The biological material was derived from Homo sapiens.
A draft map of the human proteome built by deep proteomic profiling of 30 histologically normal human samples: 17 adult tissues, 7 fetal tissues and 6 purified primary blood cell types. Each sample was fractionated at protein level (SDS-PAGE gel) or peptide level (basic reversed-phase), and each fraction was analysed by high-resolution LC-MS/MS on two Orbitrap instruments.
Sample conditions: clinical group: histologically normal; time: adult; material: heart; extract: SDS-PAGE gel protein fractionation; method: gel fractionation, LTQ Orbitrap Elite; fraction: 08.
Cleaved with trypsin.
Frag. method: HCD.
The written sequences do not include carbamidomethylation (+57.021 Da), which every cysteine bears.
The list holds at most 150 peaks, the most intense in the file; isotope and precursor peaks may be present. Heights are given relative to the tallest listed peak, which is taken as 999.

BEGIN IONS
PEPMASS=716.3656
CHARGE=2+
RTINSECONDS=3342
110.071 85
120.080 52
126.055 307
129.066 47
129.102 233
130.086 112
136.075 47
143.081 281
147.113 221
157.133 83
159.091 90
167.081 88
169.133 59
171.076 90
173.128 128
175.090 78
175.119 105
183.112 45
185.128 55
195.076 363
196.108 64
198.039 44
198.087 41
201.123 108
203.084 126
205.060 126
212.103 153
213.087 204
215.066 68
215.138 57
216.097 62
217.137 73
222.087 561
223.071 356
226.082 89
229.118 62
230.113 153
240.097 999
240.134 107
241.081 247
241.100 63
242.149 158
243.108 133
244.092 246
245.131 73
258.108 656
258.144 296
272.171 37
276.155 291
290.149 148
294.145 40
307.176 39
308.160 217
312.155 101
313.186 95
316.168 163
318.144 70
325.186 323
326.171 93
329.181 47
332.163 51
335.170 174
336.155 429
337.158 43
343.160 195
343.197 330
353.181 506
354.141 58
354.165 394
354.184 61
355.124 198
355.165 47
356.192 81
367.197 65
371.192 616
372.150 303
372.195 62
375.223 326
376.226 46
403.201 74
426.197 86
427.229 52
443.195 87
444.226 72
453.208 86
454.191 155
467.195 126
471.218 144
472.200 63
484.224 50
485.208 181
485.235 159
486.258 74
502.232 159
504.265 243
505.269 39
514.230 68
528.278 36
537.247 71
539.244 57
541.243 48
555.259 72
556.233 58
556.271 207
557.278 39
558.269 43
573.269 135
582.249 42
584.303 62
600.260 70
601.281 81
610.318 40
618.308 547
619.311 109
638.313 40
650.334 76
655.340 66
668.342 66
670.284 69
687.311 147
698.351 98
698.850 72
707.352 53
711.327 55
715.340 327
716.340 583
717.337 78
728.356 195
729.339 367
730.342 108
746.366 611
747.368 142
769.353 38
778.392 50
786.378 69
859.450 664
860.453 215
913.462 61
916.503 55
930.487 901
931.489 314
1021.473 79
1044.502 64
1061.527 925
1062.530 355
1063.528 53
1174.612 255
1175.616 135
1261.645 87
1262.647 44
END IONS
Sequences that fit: {"[Acetyl]-QSIMAIQNEVEK": "99%"}
Elemental formula: C60H102N16O22S
Calculated mass: 1430.7075 Da
Organism: Homo sapiens
Order taken from the database: none
Fragment annotation: 129.10 y1-H2O | 130.09 y1-NH3 | 143.08 a1 | 147.11 y1 | 157.13 AI-CO internal | 171.08 b1 | 173.13 SI-CO internal | 175.09 MA-CO internal | 183.11 SI-H2O internal | 185.13 AI internal | 201.12 SI internal | 203.08 MA internal | 216.10 NE-CO internal | 217.14 IM-CO internal | 226.08 NE-H2O internal | 229.12 EV internal | 230.11 a2 | 240.10 b2-H2O | 241.08 b2-NH3 | 241.10 b2-H2O iso1 | 242.15 IQ internal | 243.11 QN internal | 244.09 NE internal | 245.13 IM internal | 258.11 b2 | 258.14 y2-H2O | 276.16 y2 | 313.19 AIQ internal | 316.17 IMA internal | 332.16 SIM internal | 343.16 NEV internal | 343.20 a3 | 353.18 b3-H2O | 354.14 QNE-H2O internal | 354.17 b3-NH3 | 354.18 b3-H2O iso1 | 356.19 IQN internal | 371.19 b3 | 372.15 QNE internal | 372.20 b3 iso1 | 375.22 y3 | 376.23 y3 iso1 | 403.20 SIMA internal | 427.23 AIQN internal | 444.23 MAIQ internal | 471.22 QNEV internal | 472.20 NEVE internal | 484.22 b4-H2O | 485.21 b4-NH3 | 485.24 IQNE internal | 486.26 y4-H2O | 502.23 b4 | 504.27 y4 | 505.27 y4 iso1 | 555.26 b5-H2O | 573.27 b5 | 601.28 y5-NH3 | 618.31 y5 | 619.31 y5 iso1 | 668.34 b6-H2O | 707.35 p-H2O 2+ | 728.36 y6-H2O | 729.34 y6-NH3 | 730.34 y6-NH3 iso1 | 746.37 y6 | 747.37 y6 iso1 | 859.45 y7 | 860.45 y7 iso1 | 913.46 y8-NH3 | 930.49 y8 | 931.49 y8 iso1 | 1044.50 y9-NH3 | 1061.53 y9 | 1062.53 y9 iso1 | 1063.53 y9 iso2 | 1174.61 y10 | 1175.62 y10 iso1 | 1261.65 y11 | 1262.65 y11 iso1